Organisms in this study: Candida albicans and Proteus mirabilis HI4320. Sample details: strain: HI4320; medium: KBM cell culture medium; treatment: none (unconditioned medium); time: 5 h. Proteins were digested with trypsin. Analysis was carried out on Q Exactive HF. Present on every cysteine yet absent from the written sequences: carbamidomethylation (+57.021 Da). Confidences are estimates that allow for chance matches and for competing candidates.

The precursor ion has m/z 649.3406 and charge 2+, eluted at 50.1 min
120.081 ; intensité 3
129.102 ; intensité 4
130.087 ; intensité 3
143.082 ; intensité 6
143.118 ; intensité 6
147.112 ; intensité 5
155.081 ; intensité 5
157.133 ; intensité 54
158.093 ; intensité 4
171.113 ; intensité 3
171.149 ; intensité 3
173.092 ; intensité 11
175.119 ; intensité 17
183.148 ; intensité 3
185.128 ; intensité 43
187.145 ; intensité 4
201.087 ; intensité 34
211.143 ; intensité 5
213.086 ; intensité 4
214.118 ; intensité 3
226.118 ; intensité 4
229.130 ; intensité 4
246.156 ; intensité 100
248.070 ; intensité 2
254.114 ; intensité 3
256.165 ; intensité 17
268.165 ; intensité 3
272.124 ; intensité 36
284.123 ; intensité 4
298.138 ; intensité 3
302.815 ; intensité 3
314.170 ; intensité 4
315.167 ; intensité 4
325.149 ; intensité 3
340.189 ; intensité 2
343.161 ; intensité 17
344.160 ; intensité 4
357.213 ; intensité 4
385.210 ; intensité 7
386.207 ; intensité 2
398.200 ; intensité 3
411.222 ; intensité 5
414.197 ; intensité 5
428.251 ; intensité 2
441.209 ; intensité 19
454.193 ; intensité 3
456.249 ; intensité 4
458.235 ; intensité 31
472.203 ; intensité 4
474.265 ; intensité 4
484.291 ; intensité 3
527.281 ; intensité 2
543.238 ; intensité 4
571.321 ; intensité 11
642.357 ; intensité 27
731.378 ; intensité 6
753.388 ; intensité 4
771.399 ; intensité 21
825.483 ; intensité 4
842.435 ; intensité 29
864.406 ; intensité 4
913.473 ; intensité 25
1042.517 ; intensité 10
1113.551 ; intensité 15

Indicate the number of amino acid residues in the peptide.
The peptide has 13 residues.

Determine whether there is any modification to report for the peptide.
None to report.

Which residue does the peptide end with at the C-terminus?
R, that is, arginine.

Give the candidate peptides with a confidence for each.
* AIAEAAEAIPDAR	firm

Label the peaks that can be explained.
AA internal at 143.082, a2 at 157.133, y1-NH3 at 158.093, AE-CO internal at 173.092, y1 at 175.119, IP-CO internal at 183.148, b2 at 185.128, AE internal at 201.087, IP internal at 211.143, PD internal at 213.086, y2-NH3 at 229.130, y2 at 246.156, AEA-H2O internal at 254.114, b3 at 256.165, AEA internal at 272.124, PDA internal at 284.123, IAE internal at 314.170, AEAA internal at 343.161, y3-NH3 at 344.160, a4 at 357.213, b4 at 385.210, y7++ at 386.207, EAIP internal at 411.222, a5 at 428.251, y4-NH3 at 441.209, b5 at 456.249, y4 at 458.235, b6 at 527.281, y5 at 571.321, y6 at 642.357, y7-H2O at 753.388, y7 at 771.399, y8 at 842.435, y9 at 913.473, y10 at 1042.517, y11 at 1113.551

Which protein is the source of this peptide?
Protein phosphatase CheZ (cheZ, B4EYP6, Proteus mirabilis), residues 41 to 53.

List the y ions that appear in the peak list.
y1, y2, y4, y5, y6, y7, y8, y9, y10 and y11.

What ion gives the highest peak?
m/z 246.156 represents y2, namely the last 2 residues (AR), charge 1+.